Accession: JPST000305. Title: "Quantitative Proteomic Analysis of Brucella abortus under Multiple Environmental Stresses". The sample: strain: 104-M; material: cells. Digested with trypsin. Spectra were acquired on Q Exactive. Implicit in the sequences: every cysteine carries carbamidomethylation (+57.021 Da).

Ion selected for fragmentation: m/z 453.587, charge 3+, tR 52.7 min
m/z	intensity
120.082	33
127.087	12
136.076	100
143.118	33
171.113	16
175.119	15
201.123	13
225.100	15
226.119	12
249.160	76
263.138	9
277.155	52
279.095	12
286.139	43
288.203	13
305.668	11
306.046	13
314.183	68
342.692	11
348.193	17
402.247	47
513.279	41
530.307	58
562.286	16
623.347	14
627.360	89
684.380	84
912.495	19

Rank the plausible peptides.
{"YLAVDLGPQNIR": 0.99}

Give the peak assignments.
imm(Y) 136.076; int. AV-CO 143.118; int. AV 171.113; y1 175.119; int. PQ 226.119; a2 249.160; b2 277.155; int. AVD 286.139; y2 288.203; y5-NH3^2+ 305.668; y5^2+ 314.183; y6^2+ 342.692; b3 348.193; y3 402.247; y4-NH3 513.279; y4 530.307; b5 562.286; y5 627.360; y6 684.380; y8 912.495